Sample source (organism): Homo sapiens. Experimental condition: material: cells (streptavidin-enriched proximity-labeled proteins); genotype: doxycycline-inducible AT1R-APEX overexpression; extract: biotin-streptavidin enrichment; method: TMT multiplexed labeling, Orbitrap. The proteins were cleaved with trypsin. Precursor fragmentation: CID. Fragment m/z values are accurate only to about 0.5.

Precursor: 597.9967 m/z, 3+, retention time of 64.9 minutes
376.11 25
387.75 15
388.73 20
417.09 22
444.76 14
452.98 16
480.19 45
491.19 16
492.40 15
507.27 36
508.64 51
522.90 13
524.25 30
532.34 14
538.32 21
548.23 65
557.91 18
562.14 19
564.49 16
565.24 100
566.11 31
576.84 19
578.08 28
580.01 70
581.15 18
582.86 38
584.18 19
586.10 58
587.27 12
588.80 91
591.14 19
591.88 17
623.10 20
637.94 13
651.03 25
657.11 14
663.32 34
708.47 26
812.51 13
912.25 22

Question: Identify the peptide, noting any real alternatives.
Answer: {"[TMT6plex]-TTDVELAGLDGDK[TMT6plex]": "99%"}

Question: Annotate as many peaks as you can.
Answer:
376.11 y1
491.19 y2
548.23 y3
663.32 y4
417.09 y6++
452.98 y7++
444.76 b6++
480.19 b7++
508.64 b8++
565.24 b9++
623.10 b10++ or y10++